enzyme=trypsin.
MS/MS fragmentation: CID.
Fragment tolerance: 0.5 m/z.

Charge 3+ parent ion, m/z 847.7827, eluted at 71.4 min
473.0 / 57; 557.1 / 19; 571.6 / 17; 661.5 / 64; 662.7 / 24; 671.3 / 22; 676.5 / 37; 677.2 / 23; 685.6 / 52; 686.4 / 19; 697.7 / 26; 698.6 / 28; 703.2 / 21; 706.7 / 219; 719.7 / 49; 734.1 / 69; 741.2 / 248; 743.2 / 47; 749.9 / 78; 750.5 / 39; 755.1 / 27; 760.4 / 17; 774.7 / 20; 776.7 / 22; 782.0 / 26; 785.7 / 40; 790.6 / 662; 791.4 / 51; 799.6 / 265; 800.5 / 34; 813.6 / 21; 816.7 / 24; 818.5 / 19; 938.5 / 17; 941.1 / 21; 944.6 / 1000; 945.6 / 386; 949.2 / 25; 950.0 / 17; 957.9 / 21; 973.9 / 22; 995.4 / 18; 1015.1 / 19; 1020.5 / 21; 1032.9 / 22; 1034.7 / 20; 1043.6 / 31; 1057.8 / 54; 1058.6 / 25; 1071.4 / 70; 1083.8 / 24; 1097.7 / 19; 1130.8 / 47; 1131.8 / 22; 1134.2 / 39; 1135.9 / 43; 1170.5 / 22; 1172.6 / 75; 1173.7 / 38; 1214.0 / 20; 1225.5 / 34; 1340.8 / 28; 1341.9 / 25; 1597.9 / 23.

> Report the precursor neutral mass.
The neutral mass is 2540.326 Da, from (m/z − 1.00728) × 3.

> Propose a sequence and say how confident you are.
1. AQM(ox)QIDKILDPAASVPSVFIEPR [99%]

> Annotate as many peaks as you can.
[(661.5, "y5"), (1043.6, "y9"), (1130.8, "y10"), (685.6, "y13²⁺"), (743.2, "y14²⁺"), (1057.8, "b9"), (1172.6, "b10"), (1340.8, "b12"), (706.7, "b13²⁺"), (749.9, "b14²⁺"), (941.1, "b18²⁺"), (1071.4, "b20²⁺"), (1135.9, "b21²⁺"), (676.5, "y13-H2O²⁺"), (813.6, "b7-H2O"), (741.2, "b14-H2O²⁺"), (790.6, "b15-H2O²⁺ or y15-H2O²⁺"), (799.6, "y15²⁺ or b15²⁺"), (944.6, "y8 or b8"), (662.7, "y5 isotope"), (1058.6, "b9 isotope"), (1131.8, "y10 isotope"), (1173.7, "b10 isotope"), (1341.9, "b12 isotope")]